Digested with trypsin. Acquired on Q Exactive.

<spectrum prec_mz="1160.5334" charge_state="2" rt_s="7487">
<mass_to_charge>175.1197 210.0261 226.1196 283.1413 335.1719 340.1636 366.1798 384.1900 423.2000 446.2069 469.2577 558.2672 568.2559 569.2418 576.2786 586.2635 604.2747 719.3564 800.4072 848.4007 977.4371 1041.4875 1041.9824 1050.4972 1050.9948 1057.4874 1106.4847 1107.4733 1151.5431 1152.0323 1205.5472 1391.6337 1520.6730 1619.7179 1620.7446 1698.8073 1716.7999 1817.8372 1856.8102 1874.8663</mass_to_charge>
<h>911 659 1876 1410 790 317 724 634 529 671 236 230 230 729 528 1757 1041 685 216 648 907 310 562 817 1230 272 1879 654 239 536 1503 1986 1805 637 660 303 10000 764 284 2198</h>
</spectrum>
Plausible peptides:
1) YGPQGTPVEWVEEESYFFR, confident, 99%
Monoisotopic mass: 2319.0484 Da; Precursor error: +1.7 ppm; Explained intensity: 86%; Backbone bonds with an ion: 14 of 18; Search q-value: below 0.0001; Precursor neutral mass: 2319.052 Da; Residues whose order the peaks leave open: Y1-G2, P3-Q4, S15-Y16
Peak annotations:
175.12 y1
226.12 internal PQ
283.14 internal GPQ
340.16 internal GPQG
384.19 internal PQGT
446.21 b4
469.26 y3
576.28 a6
586.26 b6-H2O
604.27 b6
719.36 y5
800.41 b8
848.40 y6
977.44 y7
1041.49 y17-H2O++
1041.98 y17-NH3++
1050.50 y17++
1050.99 y17++ M+1
1106.48 y8
1151.54 precursor-H2O++
1152.03 precursor-NH3++
1205.55 y9
1391.63 y10
1520.67 y11
1619.72 y12
1698.81 y13-H2O
1716.80 y13
1817.84 y14
1874.87 y15